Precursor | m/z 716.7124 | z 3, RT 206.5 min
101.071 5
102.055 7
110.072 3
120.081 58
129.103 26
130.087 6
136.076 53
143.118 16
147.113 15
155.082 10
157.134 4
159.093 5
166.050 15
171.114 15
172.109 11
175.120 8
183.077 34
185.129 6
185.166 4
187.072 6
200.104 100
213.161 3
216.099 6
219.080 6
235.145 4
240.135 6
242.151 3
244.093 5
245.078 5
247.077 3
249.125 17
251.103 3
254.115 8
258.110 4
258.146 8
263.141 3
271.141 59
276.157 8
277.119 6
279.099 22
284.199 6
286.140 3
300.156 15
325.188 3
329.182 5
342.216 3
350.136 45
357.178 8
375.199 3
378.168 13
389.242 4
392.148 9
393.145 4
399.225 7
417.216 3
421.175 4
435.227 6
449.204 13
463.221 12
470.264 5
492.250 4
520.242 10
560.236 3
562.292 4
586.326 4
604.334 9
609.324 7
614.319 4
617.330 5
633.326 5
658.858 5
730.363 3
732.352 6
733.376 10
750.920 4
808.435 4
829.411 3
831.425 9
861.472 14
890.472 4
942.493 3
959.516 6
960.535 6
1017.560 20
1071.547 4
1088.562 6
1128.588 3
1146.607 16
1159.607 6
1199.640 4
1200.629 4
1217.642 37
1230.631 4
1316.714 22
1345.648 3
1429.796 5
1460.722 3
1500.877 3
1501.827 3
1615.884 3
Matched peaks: 147.113 [y1+ +K]; 276.157 [y2+ +E]; 389.242 [y3+ +L]; 604.334 [y5+ +SQ]; 733.376 [y6+ +E]; 861.472 [y7+ +K]; 960.535 [y8+ +V]; 1017.560 [y9+ +G]; 1146.607 [y10+ +E]; 1217.642 [y11+ +A]; 609.324 [y11++]; 1316.714 [y12+ +V]; 658.858 [y12++]; 1429.796 [y13+ +L]; 750.920 [y14++ +A]; 808.435 [y15++ +D]; 200.104 [b2+ +AQ]; 271.141 [b3+ +A]; 129.103 [y1-H2O+]; 130.087 [y1-NH3+]; 258.146 [y2-H2O+]; 586.326 [y5-H2O+]; 1128.588 [y10-H2O+]; 1199.640 [y11-H2O+]; 183.077 [b2-NH3+]; 254.115 [b3-NH3+]; 172.109 [a2+]; 143.118 [internal AV-CO]; 157.134 [internal AL-CO]; 171.114 [internal AV]; 185.129 [internal AL]; 185.166 [internal LV-CO]; 187.072 [internal DA]; 213.161 [internal LV]; 216.099 [internal SQ]; 235.145 [internal VY-CO]; 242.151 [internal QL]; 251.103 [internal YD-CO]; 258.110 [internal AEG]; 263.141 [internal VY]; 279.099 [internal YD]; 284.199 [internal ALV]; 286.140 [internal EGV]; 300.156 [internal DAL]; 329.182 [internal SQL]; 350.136 [internal YDA]; 357.178 [internal VAEG]; 378.168 [internal VYD]; 399.225 [internal DALV]; 449.204 [internal AVYD]; 463.221 [internal YDAL]; 101.071 [Q immonium]; 102.055 [E immonium]; 136.076 [Y immonium]
Best hit: AQAVYDALVAEGVKESQLEK
Confidence: 0.99
Other contenders: nothing close
Mods: none
Formula: C94H154N24O33
Share of listed intensity explained: 71%
Bonds covered: 16 of 19
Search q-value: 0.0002
Neutral mass: 2147.115 Da

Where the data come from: The sample: organism: human gut metagenome; material: feces; clinical group: healthy. The protease here was trypsin. Fragmentation by HCD; spectra measured on orbitrap.